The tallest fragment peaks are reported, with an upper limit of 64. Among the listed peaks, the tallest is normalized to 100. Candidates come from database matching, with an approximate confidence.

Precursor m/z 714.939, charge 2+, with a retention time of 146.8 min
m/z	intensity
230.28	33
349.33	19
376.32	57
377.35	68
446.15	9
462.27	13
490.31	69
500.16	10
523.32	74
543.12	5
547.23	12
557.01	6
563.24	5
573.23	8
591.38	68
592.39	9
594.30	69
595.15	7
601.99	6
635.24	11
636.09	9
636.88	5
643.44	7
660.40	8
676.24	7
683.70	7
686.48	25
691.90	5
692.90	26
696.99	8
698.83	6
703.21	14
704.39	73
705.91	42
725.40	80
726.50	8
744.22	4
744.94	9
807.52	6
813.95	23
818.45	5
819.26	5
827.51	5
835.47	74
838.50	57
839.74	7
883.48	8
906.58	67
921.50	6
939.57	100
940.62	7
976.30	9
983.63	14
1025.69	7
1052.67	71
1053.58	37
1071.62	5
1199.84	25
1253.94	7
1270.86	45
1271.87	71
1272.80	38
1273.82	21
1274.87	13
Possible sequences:
1. (+229.16)-FLTLMAFK(+229.16) - 99%
Modifications: a TMT 6/10/11-plex tag on the N-terminus and a TMT 6/10/11-plex tag on K8; Matched intensity: 67%; Bonds covered: 7 of 7; Taxon: Paratrimastix pyriformis; Precursor neutral mass: 1427.863 Da; Order not fixed by the main ion series: none
Interpreted peaks: 349.33 = a1 | 376.32 = y1 | 377.35 = b1 | 462.27 = a2 | 490.31 = b2 | 523.32 = y2 | 563.24 = a3 | 573.23 = b3-H2O | 591.38 = b3 | 592.39 = b3 isotope | 594.30 = y3 | 595.15 = y3 isotope | 686.48 = b4-H2O | 704.39 = b4 | 705.91 = p-H2O++ | 725.40 = y4 | 726.50 = y4 isotope | 807.52 = a5 | 818.45 = b5-NH3 | 835.47 = b5 | 838.50 = y5 | 906.58 = b6 | 921.50 = y6-H2O | 939.57 = y6 | 940.62 = y6 isotope | 1025.69 = a7 | 1052.67 = y7

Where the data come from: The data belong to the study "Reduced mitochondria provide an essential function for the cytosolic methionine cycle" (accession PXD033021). Biological source: Paratrimastix pyriformis. Experimental condition: material: cells; tmt channels: differential centrifugation subcellular fractions (LOPIT). The sample was digested using trypsin. The peptide ions were fragmented by CID; the mass spectrometer was Orbitrap Fusion. MS2 resolution: low (0.5 m/z tolerance).